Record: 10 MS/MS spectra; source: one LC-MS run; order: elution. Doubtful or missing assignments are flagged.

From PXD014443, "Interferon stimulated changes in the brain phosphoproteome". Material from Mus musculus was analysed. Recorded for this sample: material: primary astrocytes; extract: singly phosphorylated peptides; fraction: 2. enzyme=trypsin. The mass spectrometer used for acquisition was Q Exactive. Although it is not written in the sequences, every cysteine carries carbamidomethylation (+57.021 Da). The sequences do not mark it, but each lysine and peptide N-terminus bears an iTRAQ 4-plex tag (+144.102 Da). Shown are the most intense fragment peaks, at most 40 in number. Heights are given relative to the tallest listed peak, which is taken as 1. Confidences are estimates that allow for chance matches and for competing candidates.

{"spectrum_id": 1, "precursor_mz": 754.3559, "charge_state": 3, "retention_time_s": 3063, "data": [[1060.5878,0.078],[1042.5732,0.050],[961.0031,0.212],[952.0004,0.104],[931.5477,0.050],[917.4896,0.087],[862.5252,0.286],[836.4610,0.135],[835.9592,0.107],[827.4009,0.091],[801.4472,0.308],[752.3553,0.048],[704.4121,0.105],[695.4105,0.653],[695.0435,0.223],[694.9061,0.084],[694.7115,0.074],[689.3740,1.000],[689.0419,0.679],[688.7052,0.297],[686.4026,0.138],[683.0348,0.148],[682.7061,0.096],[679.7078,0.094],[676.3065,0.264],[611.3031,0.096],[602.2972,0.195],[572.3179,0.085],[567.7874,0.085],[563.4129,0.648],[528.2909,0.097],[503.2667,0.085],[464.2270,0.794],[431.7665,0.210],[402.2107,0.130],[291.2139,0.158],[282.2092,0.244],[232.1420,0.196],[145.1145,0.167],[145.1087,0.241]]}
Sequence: SYS(ph)PDGKES(ph)PSDKK
Reliability: confident
Molecular formula: C80[13C]12H151N21[15N]4O36P2 | Calculated mass: 2260.0513 Da
Interpreted peaks:
464.23	b3-98
695.41	y9-98^2+
563.41	y2
801.45	y11-98^2+
862.53	y5
676.31	b5-98
282.21	y2^2+
145.11	whole tag
431.77	y5^2+
232.14	b1
291.21	y1
567.79	b8-98^2+
503.27	b7-98^2+
572.32	internal PSDK
1060.59	y7-98
931.55	y6-98

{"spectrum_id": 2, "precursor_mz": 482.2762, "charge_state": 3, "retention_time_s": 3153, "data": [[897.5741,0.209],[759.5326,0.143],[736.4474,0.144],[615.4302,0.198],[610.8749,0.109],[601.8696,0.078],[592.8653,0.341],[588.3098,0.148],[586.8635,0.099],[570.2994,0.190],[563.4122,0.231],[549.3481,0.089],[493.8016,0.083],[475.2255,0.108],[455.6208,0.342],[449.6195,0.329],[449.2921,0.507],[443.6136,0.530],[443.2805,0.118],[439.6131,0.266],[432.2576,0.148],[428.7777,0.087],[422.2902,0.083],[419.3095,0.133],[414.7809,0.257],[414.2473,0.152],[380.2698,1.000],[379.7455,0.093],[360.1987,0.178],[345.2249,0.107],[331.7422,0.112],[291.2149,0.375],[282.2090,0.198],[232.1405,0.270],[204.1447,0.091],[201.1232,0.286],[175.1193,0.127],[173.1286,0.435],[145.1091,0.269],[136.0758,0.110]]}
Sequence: SLSSS(ph)PVKK
Reliability: probable
Molecular formula: C52[13C]9H110N14[15N]3O20P | Calculated mass: 1443.8064 Da
Interpreted peaks:
380.27	y4^2+
173.13	internal LS-28
291.21	y1
449.62	precursor-98^3+
201.12	internal LS
232.14	b1
145.11	whole tag
414.78	y5-98^2+
563.41	y2
282.21	y2^2+
414.25	b3-18
432.26	b3
588.31	b5-98
759.53	y4
331.74	y3^2+
345.22	b2
204.14	a1

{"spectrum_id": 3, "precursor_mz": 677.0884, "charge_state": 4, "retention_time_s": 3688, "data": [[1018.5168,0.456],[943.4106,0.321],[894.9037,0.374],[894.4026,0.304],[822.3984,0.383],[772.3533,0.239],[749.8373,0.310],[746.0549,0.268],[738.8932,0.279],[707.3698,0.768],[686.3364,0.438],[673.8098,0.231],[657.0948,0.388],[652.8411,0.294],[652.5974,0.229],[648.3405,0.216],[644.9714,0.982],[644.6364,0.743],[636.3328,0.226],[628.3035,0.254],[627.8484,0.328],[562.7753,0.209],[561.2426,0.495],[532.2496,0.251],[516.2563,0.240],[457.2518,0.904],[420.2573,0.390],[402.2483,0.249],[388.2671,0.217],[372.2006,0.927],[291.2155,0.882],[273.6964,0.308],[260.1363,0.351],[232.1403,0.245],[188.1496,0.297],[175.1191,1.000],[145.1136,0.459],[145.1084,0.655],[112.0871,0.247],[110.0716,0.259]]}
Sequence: ASS(ph)PSGKMDGEKPVDASEEK
Reliability: likely
Close rivals: AS(ph)SPSGKMDGEKPVDASEEK (unlikely)
The doubt is over which residue is modified.
Interpreted peaks (first sequence):
372.20	b3-98
291.22	y1
707.37	y5
145.11	whole tag
1018.52	y8
420.26	y2
822.40	y6
188.15	a1
738.89	y11^2+
746.05	y17^3+
402.25	y2-18
652.60	precursor-98^4+
636.33	y4

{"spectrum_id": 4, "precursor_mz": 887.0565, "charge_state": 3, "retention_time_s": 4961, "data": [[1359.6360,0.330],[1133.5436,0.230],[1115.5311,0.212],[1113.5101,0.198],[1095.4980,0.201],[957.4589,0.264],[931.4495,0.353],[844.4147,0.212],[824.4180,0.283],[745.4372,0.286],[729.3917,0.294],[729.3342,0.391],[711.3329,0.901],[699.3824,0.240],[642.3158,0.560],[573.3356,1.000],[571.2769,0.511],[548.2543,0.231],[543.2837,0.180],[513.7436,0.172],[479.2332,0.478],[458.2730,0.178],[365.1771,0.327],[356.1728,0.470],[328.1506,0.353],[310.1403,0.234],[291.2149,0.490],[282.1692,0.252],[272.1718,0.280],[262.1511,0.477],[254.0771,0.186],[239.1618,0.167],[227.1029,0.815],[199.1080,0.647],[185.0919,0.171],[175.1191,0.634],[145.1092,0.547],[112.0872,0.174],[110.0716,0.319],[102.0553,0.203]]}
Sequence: HTGMASIDSSAPETTSDSS(ph)PTLSR
Reliability: probable
Close rivals: HTGMASIDSSAPETTSDS(ph)SPTLSR (unlikely)
The doubt is over which residue is modified.
Molecular formula: C101[13C]3H172N30[15N]O46PS | Calculated mass: 2658.1602 Da | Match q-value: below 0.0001
Interpreted peaks (first sequence):
573.34	y5
711.33	b6-18
227.10	internal PE
199.11	internal PT
175.12	y1
642.32	b5
145.11	whole tag
571.28	b4
479.23	b8^2+
262.15	y2
356.17	b6-18^2+
931.45	y9-98
328.15	internal PET
1359.64	y13-98
365.18	b6^2+
110.07	imm. H
729.39	y7-98
824.42	b7-18
957.46	b8
282.17	b1
310.14	internal PET-18
1133.54	y11-98
844.41	y8-98
102.06	imm. E
1113.51	b10-18
543.28	a4
458.27	y4-18
112.09	imm. R-17
513.74	b9-18^2+

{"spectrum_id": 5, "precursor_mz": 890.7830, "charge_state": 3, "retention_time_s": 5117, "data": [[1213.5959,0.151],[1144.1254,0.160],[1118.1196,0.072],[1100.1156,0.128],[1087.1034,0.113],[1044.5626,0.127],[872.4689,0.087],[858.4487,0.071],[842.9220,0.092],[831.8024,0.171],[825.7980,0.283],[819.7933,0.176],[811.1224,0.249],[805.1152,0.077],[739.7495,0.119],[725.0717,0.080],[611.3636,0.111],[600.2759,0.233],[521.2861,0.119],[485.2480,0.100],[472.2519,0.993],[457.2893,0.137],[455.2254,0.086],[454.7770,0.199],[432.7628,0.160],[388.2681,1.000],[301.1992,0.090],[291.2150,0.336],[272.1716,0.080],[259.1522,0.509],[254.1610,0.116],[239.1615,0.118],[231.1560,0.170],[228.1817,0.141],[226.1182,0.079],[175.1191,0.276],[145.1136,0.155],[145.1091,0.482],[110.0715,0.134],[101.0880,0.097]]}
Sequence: NPEDKS(ph)PQLSLSPRPTS(ph)PK
Reliability: possible
Close rivals: NPEDKSPQLSLS(ph)PRPTS(ph)PK (possible); NPEDKSPQLS(ph)LSPRPTS(ph)PK (unlikely)
The doubt is over which residue is modified.
Interpreted peaks (first sequence):
388.27	y2
259.15	b1
145.11	whole tag
291.22	y1
600.28	b4
454.78	y7-98^2+
231.16	a1
457.29	y3-98
1044.56	y16-98^2+
485.25	b3
872.47	b5

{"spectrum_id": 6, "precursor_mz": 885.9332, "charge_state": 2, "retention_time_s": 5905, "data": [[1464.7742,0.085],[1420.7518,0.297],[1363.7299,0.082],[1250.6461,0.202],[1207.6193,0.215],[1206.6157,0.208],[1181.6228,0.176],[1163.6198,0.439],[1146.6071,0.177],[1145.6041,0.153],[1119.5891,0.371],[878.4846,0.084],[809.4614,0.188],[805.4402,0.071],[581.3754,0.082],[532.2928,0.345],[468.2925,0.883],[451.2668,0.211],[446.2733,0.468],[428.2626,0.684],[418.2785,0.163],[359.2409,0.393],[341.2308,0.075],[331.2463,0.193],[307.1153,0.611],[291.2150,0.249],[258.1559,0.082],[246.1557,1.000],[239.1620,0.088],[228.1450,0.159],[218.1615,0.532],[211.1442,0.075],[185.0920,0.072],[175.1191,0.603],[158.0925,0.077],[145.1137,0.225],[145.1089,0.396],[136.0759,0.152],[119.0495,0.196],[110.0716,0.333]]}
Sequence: TISPS(ph)TSNNIPLM(ox)R
Reliability: possible
Close rivals: TISPSTS(ph)NNIPLM(ox)R (unlikely); TISPST(ph)SNNIPLM(ox)R (unlikely)
The doubt is over which residue is modified.
Interpreted peaks (first sequence):
246.16	b1
468.29	y4-64
428.26	b3-18
175.12	y1
218.16	a1
446.27	b3
145.11	whole tag
359.24	b2
532.29	y4
331.25	a2
809.46	y7-64
418.28	a3
258.16	y2-64
581.38	y5-64
158.09	y1-17
341.23	b2-18
211.14	internal IP
185.09	internal SP

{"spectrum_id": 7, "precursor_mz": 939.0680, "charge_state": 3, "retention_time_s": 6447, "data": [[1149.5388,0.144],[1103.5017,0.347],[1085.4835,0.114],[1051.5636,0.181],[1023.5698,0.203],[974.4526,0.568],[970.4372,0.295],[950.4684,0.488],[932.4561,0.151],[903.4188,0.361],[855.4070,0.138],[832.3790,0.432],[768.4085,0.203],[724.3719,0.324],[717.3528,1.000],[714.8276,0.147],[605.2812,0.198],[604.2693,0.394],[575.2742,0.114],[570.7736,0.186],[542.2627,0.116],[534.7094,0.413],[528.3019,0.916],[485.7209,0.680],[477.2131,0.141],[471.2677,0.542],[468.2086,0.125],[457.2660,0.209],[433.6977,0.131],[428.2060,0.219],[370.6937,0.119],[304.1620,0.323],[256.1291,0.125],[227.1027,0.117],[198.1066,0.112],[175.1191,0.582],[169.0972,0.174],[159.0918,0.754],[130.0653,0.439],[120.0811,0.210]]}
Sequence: RSAS(ph)PDDDLGSSNWEAADLGNEER
Reliability: probable
Close rivals: RS(ph)ASPDDDLGSSNWEAADLGNEER (unlikely)
The doubt is over which residue is modified.
Molecular formula: C108[13C]3H172N34[15N]O49P | Calculated mass: 2814.1852 Da | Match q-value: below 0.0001
Interpreted peaks (first sequence):
717.35	y6
528.30	b4-98
159.09	imm. W
485.72	b8-98^2+
175.12	y1
974.45	y9
832.38	y7
534.71	b8^2+
604.27	y5
903.42	y8
1103.50	y10
304.16	y2
970.44	b8-98
428.21	b7-98^2+
570.77	b10-98^2+
714.83	b13-98^2+
855.41	b7-98
370.69	b6-98^2+
542.26	b9-98^2+
1085.48	y10-18

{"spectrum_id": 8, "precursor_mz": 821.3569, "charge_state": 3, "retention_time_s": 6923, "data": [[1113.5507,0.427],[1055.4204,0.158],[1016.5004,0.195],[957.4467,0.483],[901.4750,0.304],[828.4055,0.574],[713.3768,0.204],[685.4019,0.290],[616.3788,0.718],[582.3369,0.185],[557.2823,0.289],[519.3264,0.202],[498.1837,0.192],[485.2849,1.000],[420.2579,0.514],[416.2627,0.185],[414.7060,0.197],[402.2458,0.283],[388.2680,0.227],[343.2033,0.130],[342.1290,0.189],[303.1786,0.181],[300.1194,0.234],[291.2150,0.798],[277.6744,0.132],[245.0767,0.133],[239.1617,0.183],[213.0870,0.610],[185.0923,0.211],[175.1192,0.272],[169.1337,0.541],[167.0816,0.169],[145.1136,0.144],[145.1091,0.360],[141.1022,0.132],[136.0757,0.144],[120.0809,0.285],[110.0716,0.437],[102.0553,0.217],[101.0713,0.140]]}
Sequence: ASLS(ph)PMDEPVPDSES(ph)PVEK
Reliability: probable
Molecular formula: C93[13C]6H162N22[15N]2O42P2S | Calculated mass: 2461.0616 Da
Interpreted peaks:
485.28	b4-98
291.22	y1
616.38	y4
213.09	internal PD
828.41	b7-98
420.26	y2
957.45	b8-98
1113.55	y9-98
145.11	whole tag
901.48	y7-98
685.40	y5-98
557.28	y9-98^2+
402.25	y2-18
300.12	internal PDS
388.27	a3
102.06	imm. E
185.09	internal PD-28
713.38	b6-98
519.33	y3
1016.50	y8-98
342.13	internal DEP
582.34	b5-98
416.26	b3
303.18	b2
1055.42	b8
245.08	internal DE
343.20	y5-98^2+

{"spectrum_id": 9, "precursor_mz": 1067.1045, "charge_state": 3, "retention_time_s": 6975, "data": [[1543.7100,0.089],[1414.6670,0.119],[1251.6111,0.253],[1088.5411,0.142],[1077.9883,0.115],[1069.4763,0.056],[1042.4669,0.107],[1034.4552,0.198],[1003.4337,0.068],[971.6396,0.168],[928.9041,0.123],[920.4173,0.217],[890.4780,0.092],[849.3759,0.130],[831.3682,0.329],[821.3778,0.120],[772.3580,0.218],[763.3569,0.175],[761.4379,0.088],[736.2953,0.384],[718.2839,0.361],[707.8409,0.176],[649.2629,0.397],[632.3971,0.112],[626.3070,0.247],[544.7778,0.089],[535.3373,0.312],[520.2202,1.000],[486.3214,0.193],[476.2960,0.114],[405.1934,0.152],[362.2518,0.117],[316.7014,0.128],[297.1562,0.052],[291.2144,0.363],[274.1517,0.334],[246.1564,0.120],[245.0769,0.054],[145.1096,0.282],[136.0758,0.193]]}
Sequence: EMDESLANLS(ph)EDEYYS(ph)EEERNAK
Reliability: confident
Molecular formula: C121[13C]6H197N31[15N]2O57P2S | Calculated mass: 3198.2869 Da
Interpreted peaks:
520.22	b3
649.26	b4
736.30	b5
291.21	y1
718.28	b5-18
274.15	b1
831.37	b6-18
145.11	whole tag
1251.61	y9-98
626.31	y9-98^2+
772.36	y11-98^2+
920.42	b7
1034.46	b8
136.08	imm. Y
707.84	y10-98^2+
405.19	b2
1088.54	y8-98
849.38	b6
316.70	y4^2+
821.38	a6
246.16	a1
1414.67	y10-98
362.25	y2
476.30	y3
632.40	y4
890.48	y6
1543.71	y11-98
544.78	y8-98^2+
761.44	y5
245.08	internal DE

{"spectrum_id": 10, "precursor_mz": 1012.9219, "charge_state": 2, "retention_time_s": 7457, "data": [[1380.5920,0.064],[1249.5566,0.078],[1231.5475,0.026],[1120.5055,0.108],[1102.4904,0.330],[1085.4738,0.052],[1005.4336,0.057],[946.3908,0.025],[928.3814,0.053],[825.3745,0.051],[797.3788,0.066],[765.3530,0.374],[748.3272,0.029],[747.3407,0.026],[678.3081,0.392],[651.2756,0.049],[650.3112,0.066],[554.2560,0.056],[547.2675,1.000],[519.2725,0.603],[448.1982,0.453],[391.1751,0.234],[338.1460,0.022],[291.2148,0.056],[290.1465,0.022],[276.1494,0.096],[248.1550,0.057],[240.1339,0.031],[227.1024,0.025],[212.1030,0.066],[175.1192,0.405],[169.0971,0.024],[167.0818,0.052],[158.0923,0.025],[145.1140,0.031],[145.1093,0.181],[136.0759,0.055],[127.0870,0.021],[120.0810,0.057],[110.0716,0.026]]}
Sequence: MDGVT(ph)AATMRS(ph)EGAAPR
Reliability: possible
Close rivals: MDGVTAAT(ph)MRS(ph)EGAAPR (unlikely); MDGVT(ph)AAT(ph)MRSEGAAPR (unlikely)
The doubt is over which residue is modified.
Interpreted peaks (first sequence):
547.27	b4
519.27	a4
448.20	b3
175.12	y1
391.18	b2
145.11	whole tag
276.15	b1
248.16	a1
240.13	internal AAP
158.09	y1-17
169.10	internal AP